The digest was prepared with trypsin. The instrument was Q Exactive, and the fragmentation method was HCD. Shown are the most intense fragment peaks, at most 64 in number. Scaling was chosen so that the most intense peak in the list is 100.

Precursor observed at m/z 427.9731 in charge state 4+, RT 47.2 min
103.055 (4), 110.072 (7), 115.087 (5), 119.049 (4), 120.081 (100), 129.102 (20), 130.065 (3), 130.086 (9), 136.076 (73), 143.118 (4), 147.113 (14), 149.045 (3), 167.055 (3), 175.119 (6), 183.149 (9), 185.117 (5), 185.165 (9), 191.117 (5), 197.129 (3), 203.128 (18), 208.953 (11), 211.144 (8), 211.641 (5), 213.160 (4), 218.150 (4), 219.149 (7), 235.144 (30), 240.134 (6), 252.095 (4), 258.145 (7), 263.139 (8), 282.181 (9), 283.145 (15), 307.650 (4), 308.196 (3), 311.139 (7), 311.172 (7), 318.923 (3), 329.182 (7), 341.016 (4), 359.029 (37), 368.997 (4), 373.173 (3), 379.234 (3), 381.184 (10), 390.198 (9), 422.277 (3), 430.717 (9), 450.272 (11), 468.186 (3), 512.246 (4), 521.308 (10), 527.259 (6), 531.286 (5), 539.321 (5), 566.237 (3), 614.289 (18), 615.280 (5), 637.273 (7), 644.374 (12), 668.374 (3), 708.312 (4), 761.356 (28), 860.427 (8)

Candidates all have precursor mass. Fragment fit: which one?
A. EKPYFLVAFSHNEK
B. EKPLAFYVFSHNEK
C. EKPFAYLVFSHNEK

Choose B, EKPLAFYVFSHNEK.

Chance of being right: 0.99
Assigned peaks: 110.072 -> immonium H, 120.081 -> immonium F, 129.102 -> y1-H2O, 130.086 -> y1-NH3, 136.076 -> immonium Y, 147.113 -> y1, 183.149 -> internal PL-CO, 211.144 -> internal PL, 235.144 -> internal YV-CO, 240.134 -> b2-H2O, 258.145 -> b2, 263.139 -> internal YV, 282.181 -> internal PLA, 283.145 -> internal FY-CO, 307.650 -> y5 2+, 311.139 -> internal FY, 373.173 -> y3-NH3, 381.184 -> y6 2+, 390.198 -> y3, 430.717 -> y7 2+, 450.272 -> b4-H2O, 468.186 -> internal SHNE, 512.246 -> y8 2+, 521.308 -> b5-H2O, 527.259 -> y4, 539.321 -> b5, 614.289 -> y5, 668.374 -> b6-H2O, 761.356 -> y6, 860.427 -> y7